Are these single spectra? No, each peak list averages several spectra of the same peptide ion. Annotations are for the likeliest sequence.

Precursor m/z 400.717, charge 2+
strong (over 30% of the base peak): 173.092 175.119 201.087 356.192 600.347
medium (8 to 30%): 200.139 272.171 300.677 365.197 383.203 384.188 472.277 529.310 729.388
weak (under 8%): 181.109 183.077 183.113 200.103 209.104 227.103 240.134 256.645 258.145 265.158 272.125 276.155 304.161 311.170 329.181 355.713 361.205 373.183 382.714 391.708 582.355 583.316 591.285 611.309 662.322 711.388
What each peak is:
m/z 175.119: y1
m/z 304.161: y2
m/z 529.310: y4
m/z 265.158: y4²⁺
m/z 600.347: y5
m/z 300.677: y5²⁺
m/z 729.388: y6
m/z 365.197: y6²⁺
m/z 201.087: b2
m/z 272.125: b3
m/z 383.203: y3-H2O
m/z 384.188: y3-NH3
m/z 256.645: y4-NH3²⁺
m/z 583.316: y5-NH3
m/z 356.192: y6-H2O²⁺
m/z 183.077: b2-H2O
m/z 240.134: b5-H2O²⁺
m/z 173.092: a2
m/z 391.708: prec-H2O²⁺
m/z 200.139: int(AK)
m/z 227.103: int(PE)
m/z 311.170: int(EAK-H2O)
m/z 329.181: int(EAK)
Candidate: AEAKPER
Estimated confidence: secure
Modifications: none
Chemical formula: C33H57N11O12
Calculated monoisotopic mass: 799.4188 Da
Share of listed intensity explained: 85%
Backbone bonds with an ion: 5 of 6
From protein: Ribonuclease E (rne, P21513)
Residues: 598-604

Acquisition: organism=Escherichia coli. The technique used to fragment the peptides was HCD.